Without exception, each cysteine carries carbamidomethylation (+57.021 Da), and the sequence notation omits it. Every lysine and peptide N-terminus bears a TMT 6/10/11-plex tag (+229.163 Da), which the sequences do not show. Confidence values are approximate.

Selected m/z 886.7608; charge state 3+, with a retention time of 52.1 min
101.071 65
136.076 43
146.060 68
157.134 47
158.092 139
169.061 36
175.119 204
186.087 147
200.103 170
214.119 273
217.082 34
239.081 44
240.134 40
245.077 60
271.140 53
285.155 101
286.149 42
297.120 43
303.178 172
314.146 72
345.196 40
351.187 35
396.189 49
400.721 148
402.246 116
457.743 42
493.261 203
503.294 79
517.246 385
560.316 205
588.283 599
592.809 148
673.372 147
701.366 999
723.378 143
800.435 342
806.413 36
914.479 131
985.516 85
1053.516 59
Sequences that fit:
  DGDAIVNAQAIDEGW(+3.99)M(+15.99)YGTVQR (prob. 80%)
Assignments: {"175.119": "y1", "303.178": "y2", "402.246": "y3", "503.294": "y4", "560.316": "y5", "723.378": "y6", "345.196": "b1", "517.246": "b3", "588.283": "b4", "701.366": "b5", "800.435": "b6", "914.479": "b7", "985.516": "b8", "158.092": "y1-NH3", "286.149": "y2-NH3", "806.413": "y7-CH4SO", "1053.516": "y9-CH4SO", "673.372": "a5", "186.087": "internal NA", "200.103": "internal AQ", "214.119": "internal VN", "217.082": "internal DE-CO", "245.077": "internal DE", "271.140": "internal AQA", "285.155": "internal VNA", "314.146": "internal NAQ", "101.071": "immonium Q", "136.076": "immonium Y"}

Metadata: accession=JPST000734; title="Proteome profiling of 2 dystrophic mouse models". The sample was prepared from Mus musculus. Sample details: strain: C57BL/6 background; material: tibialis anterior muscle; health: mixed: healthy and Duchenne muscular dystrophy models; multiplexed genotypes: wild type, mdx, mdx52 (3 mice each); fraction: IEF fraction 01. The protein sample was treated with trypsin for digestion. Instrument used: Q Exactive. Fragmentation used: HCD.